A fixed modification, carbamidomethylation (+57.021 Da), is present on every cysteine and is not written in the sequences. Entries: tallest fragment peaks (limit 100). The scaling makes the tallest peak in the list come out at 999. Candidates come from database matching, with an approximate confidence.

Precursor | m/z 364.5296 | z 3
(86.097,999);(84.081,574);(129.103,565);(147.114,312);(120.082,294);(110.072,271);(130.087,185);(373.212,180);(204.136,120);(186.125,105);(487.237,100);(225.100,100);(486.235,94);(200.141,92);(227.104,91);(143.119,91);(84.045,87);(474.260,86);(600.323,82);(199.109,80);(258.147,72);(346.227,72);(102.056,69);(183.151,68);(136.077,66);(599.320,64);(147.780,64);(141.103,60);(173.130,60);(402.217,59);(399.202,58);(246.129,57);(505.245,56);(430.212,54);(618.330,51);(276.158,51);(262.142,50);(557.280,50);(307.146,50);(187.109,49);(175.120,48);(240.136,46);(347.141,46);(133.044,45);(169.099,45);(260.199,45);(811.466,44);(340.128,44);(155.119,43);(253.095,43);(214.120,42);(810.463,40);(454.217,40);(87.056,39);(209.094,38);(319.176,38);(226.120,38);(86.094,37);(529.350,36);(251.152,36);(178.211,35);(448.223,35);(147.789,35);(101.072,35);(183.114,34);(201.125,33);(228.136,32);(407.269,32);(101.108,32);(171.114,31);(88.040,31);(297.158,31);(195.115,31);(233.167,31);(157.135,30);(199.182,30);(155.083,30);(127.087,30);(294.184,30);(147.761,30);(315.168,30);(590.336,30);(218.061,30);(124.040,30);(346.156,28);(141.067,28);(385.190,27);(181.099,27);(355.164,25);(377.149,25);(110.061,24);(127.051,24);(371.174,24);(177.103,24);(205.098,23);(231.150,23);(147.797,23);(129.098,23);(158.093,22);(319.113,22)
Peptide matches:
- KFGN[Deamidated]GITPEK | 0.99
PTMs: deamidation on N4
Molecular formula: C49H78N12O16
Error: +1.0 ppm
Matched intensity: 52%
Observed mass: 1090.567 Da
Order taken from the database: K1-N4
Peak annotations: 84.045 immonium E-H2O, 84.081 immonium K-NH3, 86.097 immonium L/I, 101.108 a1, 102.056 immonium E, 120.082 immonium F, 129.103 y1-H2O, 130.087 y1-NH3, 147.114 y1, 158.093 b3-H2O^2, 187.109 y3^2, 258.147 y2-H2O, 276.158 y2, 373.212 y3, 377.149 internal-FGN[Deamidated]G, 430.212 b4-H2O, 448.223 b4, 474.260 y4, 487.237 b5-H2O, 505.245 b5, 590.336 a6, 600.323 b6-H2O, 618.330 b6

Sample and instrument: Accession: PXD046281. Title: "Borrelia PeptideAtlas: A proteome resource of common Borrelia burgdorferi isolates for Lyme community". Species: Borreliella burgdorferi. Sample details: run type: fraction series; strain: B31-5A4; extract: total proteome, high pH reversed-phase fractionation; fraction: fraction 2.